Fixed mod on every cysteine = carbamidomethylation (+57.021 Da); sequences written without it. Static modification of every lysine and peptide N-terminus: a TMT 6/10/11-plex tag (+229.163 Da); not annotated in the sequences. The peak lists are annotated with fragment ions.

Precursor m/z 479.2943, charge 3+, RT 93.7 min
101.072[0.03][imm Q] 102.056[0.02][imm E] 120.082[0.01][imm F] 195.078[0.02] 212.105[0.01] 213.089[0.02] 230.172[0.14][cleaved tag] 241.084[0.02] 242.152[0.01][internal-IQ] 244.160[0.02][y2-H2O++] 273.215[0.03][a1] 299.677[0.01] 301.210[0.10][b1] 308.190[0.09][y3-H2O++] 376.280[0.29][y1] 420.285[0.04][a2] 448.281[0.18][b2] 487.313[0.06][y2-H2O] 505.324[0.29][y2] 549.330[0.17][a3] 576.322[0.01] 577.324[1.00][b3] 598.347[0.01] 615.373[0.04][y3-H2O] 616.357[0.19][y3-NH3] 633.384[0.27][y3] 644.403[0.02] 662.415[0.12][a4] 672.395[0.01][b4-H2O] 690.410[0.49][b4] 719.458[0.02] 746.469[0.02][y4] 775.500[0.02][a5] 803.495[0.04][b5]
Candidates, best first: {"AFELIQEK": "almost certain, 99%"}
Modified residues: only the fixed ones
Elemental formula: C61[13C]8H112N12[15N]2O18
Monoisotopic mass: 1434.8488 Da
Share of listed intensity explained: 96%
Bonds covered: 7 of 7
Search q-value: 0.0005
Source protein: Small ribosomal subunit protein uS7 (rpsG, B8G1W2)
Measured neutral mass: 1434.861 Da
Order not fixed by the main ion series: none

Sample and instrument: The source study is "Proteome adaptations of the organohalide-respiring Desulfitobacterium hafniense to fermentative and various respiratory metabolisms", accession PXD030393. Organism(s): Desulfitobacterium hafniense DCB-2. Conditions of this sample: strain: DCB-2; material: cells; extract: OFF-Gel peptide fraction; fraction: 02. Cleaved with trypsin. Peptides were fragmented with HCD and the spectra were recorded on Orbitrap Fusion Lumos.